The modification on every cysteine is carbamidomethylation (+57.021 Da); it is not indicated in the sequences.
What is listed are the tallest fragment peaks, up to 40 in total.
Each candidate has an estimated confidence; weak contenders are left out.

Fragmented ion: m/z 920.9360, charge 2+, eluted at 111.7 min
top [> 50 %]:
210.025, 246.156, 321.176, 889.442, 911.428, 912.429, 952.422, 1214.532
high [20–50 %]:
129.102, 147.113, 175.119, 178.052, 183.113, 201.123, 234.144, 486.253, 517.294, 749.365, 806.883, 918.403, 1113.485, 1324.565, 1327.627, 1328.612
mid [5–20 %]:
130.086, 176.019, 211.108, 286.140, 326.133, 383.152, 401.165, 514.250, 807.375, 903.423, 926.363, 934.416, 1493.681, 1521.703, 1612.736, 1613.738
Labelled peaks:
* 147.113 = y1 +K
* 234.144 = y2 +S
* 321.176 = y3 +S
* 517.294 = y5 +PV
* 889.442 = y9
* 1113.485 = y11 +SD(+21.98)
* 1214.532 = y12 +T
* 1327.627 = y13 +L
* 749.365 = y15^2 +GL
* 1612.736 = y16 +D
* 806.883 = y16^2
* 401.165 = b4
* 514.250 = b5 +L
* 952.422 = b9
* 1324.565 = b13
* 129.102 = y1-H2O
* 130.086 = y1-NH3
* 211.108 = b2-H2O
* 326.133 = b3-H2O
* 383.152 = b4-H2O
* 934.416 = b9-H2O
* 201.123 = a2
* 486.253 = a5
* 912.429 = precursor-NH3^2
* 286.140 = internal-DGL
* 1613.738 = y16 isotope
Likeliest peptide: EVDGLLTSDPMGSPVSSK plus a sodium ion in place of a proton (+21.982 Da), site not determined, 90%
Protein match: Ataxin-2-like protein (Atxn2l, Q7TQH0); Species: Mus musculus; Observed mass: 1839.857 Da

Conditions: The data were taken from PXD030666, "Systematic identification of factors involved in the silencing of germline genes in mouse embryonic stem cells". The origin of the sample is Mus musculus. Recorded for this sample: material: embryonic stem cells; genotype: Usp7 knockout; treatment: anti-USP7 immunoprecipitation; extract: USP7 immunoprecipitate. The digesting enzyme was trypsin. Note that the instrument was Q Exactive Plus.